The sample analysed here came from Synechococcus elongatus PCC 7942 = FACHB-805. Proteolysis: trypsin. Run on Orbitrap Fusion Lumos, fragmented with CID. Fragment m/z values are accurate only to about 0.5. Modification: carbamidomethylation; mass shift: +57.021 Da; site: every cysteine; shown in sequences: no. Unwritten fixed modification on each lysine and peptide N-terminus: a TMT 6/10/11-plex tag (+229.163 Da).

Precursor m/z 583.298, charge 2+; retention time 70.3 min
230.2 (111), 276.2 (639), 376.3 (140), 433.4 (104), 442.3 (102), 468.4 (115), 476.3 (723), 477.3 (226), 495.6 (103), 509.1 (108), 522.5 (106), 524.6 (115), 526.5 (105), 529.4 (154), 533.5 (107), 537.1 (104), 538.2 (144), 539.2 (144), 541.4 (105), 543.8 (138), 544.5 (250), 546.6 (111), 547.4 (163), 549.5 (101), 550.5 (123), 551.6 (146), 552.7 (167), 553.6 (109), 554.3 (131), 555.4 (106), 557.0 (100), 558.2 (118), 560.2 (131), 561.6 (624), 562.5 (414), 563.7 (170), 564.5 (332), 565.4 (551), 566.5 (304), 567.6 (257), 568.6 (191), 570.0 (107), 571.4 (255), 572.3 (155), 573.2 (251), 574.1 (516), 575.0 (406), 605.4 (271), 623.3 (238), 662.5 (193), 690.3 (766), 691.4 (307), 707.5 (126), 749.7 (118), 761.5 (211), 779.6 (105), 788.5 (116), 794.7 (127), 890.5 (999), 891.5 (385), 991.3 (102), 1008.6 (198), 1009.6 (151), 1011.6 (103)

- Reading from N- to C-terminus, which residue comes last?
  Residue: arginine (R).

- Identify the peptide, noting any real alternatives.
  MDWVETR
Confidence: 0.90

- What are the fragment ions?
  276.2 (y2); 476.3 (b2); 477.3 (b2 isotope); 574.1 (parent-H2O++); 662.5 (b3); 690.3 (y5); 691.4 (y5 isotope); 761.5 (b4); 890.5 (b5); 891.5 (b5 isotope)

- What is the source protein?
  Thiamine-phosphate synthase (thiE, Q31PD2), residues 7 to 13 (shared; other genes: 1).